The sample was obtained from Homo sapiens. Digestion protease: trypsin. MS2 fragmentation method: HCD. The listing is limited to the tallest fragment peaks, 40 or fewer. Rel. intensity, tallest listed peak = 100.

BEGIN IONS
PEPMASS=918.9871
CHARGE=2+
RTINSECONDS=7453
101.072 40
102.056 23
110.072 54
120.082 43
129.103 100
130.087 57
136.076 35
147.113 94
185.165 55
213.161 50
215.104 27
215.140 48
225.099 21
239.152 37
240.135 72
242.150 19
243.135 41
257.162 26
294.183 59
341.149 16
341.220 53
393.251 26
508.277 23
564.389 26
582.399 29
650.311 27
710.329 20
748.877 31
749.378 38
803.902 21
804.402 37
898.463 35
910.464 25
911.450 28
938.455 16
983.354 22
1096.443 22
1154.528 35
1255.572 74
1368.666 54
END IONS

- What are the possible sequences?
  VLQKLTSEDLSDDVFK
Probability correct: 99%
Could also be: none found

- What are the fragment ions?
  147.113 = y1; 294.183 = y2; 393.251 = y3; 508.277 = y4; 710.329 = y6; 938.455 = y8; 1154.528 = y10; 1255.572 = y11; 1368.666 = y12; 748.877 = y13^2+; 213.161 = b2; 341.220 = b3; 582.399 = b5; 129.103 = y1-H2O; 130.087 = y1-NH3; 803.902 = y14-H2O^2+; 804.402 = y14-NH3^2+; 564.389 = b5-H2O; 185.165 = a2; 910.464 = prec-NH3^2+; 215.104 = int(DV); 215.140 = int(LT); 242.150 = int(LQ); 257.162 = int(QK); 101.072 = imm(Q); 102.056 = imm(E); 120.082 = imm(F); 749.378 = y13^2+ isotope

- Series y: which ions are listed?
  y1, y2, y3, y4, y6, y8, y10, y11, y12 and y13.

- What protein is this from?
  Dimethylglycine dehydrogenase, mitochondrial (DMGDH, Q9UI17), residues 640 to 655.